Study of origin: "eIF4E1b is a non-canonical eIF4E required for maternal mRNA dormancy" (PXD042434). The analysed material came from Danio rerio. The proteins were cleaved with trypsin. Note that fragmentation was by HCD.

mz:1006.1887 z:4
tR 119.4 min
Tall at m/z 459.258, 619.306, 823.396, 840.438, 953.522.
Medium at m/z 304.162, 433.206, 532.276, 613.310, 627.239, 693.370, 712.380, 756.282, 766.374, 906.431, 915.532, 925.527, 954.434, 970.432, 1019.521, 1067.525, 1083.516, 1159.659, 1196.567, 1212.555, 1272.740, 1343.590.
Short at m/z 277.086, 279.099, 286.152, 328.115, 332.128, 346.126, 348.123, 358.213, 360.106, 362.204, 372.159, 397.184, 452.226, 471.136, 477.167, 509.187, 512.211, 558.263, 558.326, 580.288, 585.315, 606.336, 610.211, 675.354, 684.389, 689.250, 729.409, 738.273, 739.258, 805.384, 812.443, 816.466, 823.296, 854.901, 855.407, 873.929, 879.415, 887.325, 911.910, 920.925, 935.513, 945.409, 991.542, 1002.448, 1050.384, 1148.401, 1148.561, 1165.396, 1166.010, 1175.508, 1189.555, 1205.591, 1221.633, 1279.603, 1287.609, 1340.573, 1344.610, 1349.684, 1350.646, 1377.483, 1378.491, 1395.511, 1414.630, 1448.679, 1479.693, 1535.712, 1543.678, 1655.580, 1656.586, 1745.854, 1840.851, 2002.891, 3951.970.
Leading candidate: FLSAGHVQIPGNQDDEMYDETMEAMEIM(ox)GFSVEER
Match probability: 60%
Also possible: FLSAGHVQIPGNQDDEMYDETMEAM(ox)EIMGFSVEER (40%)
The doubt is over which residue is modified.
Protein match: Myosin-11a isoform X1 (myh11a, A0A8M9QFE6); Organism: Danio rerio; Measured neutral mass: 4020.726 Da
Assigned peaks, taking the likeliest candidate: 279.099 -> int YD, 286.152 -> y2-H2O, 304.162 -> y2, 328.115 -> int DET-H2O, 332.128 -> int MEA, 346.126 -> int DET, 360.106 -> int DDE, 397.184 -> int PGNQ, 433.206 -> y3, 477.167 -> int DETM, 509.187 -> int YDET, 512.211 -> int PGNQD, 532.276 -> y4, 585.315 -> a6, 613.310 -> b6, 619.306 -> y5, 627.239 -> int PGNQDD, 675.354 -> b13++, 712.380 -> b7, 766.374 -> y6, 805.384 -> y7-H2O, 812.443 -> a8, 823.396 -> y7, 840.438 -> b8, 854.901 -> b16++, 855.407 -> b16++ M+1, 906.431 -> y8-CH4SO, 911.910 -> b17-NH3++, 925.527 -> a9, 935.513 -> b9-H2O, 953.522 -> b9, 970.432 -> y8, 1019.521 -> y9-CH4SO, 1083.516 -> y9, 1148.561 -> y10-CH4SO, 1166.010 -> b21-NH3++, 1212.555 -> y10, 1221.633 -> b12, 1279.603 -> y11-CH4SO, 1343.590 -> y11, 1350.646 -> y12-CH4SO, 1414.630 -> y12, 1543.678 -> y13, 2002.891 -> b18